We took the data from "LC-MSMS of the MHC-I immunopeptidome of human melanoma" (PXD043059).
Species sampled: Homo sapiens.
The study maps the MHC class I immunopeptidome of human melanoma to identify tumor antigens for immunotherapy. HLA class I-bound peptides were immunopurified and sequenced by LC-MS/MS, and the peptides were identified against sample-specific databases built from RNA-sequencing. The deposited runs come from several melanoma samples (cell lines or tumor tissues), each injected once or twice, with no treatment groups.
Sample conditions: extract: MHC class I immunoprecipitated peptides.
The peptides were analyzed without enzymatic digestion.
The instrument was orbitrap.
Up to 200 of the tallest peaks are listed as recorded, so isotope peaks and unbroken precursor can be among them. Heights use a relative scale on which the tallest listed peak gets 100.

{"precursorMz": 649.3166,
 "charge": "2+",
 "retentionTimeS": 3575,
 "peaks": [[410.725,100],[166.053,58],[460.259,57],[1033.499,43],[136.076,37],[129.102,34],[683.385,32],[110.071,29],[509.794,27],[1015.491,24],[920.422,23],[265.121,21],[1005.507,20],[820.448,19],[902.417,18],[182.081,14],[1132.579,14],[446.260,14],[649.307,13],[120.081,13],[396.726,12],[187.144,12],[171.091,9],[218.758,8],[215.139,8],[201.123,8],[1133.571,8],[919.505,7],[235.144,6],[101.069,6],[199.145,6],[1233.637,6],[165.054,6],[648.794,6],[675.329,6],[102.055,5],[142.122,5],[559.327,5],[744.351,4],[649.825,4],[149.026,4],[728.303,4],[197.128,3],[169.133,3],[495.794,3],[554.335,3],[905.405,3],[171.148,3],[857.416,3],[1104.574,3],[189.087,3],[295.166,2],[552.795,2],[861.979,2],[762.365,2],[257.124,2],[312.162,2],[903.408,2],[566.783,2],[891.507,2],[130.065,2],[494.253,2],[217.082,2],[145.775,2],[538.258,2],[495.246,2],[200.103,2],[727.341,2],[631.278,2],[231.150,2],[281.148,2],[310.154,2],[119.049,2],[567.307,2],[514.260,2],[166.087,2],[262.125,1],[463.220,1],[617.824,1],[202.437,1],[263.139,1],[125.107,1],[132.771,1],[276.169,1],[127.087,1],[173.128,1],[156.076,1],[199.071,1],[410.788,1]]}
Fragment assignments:
102.06 → y1-CH4SO
110.07 → Imm-H
120.08 → Imm-F
166.05 → y1
201.12 → y2-CH4SO
265.12 → y2
276.17 → b2
538.26 → b4
566.78 → b10^2
675.33 → b5
744.35 → b6-H2O
762.37 → b6
902.42 → b8-H2O
903.41 → b8-NH3
920.42 → b8
1005.51 → a9
1015.49 → b9-H2O
1033.50 → b9
1104.57 → a10
1132.58 → b10
Peptide: KFFDHSGTLVM(ox) - firm
Formula: C59H88N14O17S; Bonds covered: 7 of 10; Source protein: Signal peptidase complex subunit 2 (SPCS2, Q15005); Measured neutral mass: 1296.619 Da